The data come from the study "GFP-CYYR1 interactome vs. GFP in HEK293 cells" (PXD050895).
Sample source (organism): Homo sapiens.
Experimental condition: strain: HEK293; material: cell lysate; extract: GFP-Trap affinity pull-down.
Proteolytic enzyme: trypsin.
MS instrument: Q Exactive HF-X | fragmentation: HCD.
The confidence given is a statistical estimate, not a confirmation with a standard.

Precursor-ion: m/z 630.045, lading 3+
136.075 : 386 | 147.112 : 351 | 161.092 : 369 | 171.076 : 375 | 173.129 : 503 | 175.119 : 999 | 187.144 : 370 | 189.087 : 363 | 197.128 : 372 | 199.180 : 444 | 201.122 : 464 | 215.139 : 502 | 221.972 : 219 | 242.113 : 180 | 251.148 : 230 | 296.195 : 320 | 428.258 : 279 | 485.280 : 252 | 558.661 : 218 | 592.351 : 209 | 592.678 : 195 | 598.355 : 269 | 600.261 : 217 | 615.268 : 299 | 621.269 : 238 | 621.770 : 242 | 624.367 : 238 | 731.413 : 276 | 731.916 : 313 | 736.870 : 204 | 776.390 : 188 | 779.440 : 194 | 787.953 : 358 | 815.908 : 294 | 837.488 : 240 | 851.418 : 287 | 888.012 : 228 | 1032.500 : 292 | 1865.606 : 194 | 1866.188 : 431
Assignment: ITVLEALRHPIQVSRR
Certainty: 90%
Elemental formula: C83H146N28O22; Backbone bonds with an ion: 6 of 15; Order taken from the database: E5-H9, P10-R15
Assignments: 175.119 = y1 | 215.139 = b2 | 197.128 = b2-H2O | 187.144 = a2 | 787.953 = y13²⁺ | 296.195 = b3-H2O | 731.916 = y12²⁺ iso1 | 428.258 = y7²⁺ | 731.413 = y12²⁺ | 837.488 = y14²⁺ | 624.367 = precursor-NH3³⁺ | 888.012 = y15²⁺ | 558.661 = y14³⁺ | 779.440 = y13-NH3²⁺